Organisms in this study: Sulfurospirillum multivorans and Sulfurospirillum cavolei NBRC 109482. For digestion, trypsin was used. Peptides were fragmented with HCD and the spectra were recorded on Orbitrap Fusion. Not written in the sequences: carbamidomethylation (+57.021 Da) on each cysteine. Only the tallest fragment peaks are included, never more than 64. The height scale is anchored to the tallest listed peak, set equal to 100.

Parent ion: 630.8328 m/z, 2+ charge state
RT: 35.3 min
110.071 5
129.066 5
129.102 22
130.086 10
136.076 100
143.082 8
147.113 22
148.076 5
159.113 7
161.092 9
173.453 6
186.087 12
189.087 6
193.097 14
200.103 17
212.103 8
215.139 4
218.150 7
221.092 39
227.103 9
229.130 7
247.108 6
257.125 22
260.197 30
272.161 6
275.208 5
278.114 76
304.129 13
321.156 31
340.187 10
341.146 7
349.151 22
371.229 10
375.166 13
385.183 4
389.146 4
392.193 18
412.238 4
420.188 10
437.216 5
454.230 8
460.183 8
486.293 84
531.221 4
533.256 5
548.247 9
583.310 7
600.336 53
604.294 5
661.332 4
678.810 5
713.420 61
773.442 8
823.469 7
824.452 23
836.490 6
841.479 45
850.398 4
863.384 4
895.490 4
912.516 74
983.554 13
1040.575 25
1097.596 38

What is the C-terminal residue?
K (lysine).

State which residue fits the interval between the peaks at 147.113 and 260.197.
The observed gap, 113.084, agrees with the residue mass of leucine or isoleucine (L/I), 113.084.

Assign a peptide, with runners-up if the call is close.
YGGAAQINPELK
Confidence: almost certain

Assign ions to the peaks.
ion	m/z
GA internal	129.066
y1-H2O+	129.102
y1-NH3+	130.086
immonium Y	136.076
AA internal	143.082
y1+	147.113
GGA internal	186.087
a2+	193.097
AQ internal	200.103
NP internal	212.103
b2+	221.092
PE internal	227.103
GGAA internal	257.125
y2+	260.197
b3+	278.114
a4+	321.156
PEL internal	340.187
NPE internal	341.146
b4+	349.151
y3-H2O+	371.229
a5+	392.193
y7-H2O++	412.238
b5+	420.188
INPE internal	454.230
y4+	486.293
b6-NH3+	531.221
b6+	548.247
y5-NH3+	583.310
y5+	600.336
b7+	661.332
y6+	713.420
y7-H2O+	823.469
y7-NH3+	824.452
y7+	841.479
y8-NH3+	895.490
y8+	912.516
y9+	983.554
y10+	1040.575
y11+	1097.596

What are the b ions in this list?
b2, b3, b4, b5, b6 and b7.

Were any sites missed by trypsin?
None were missed.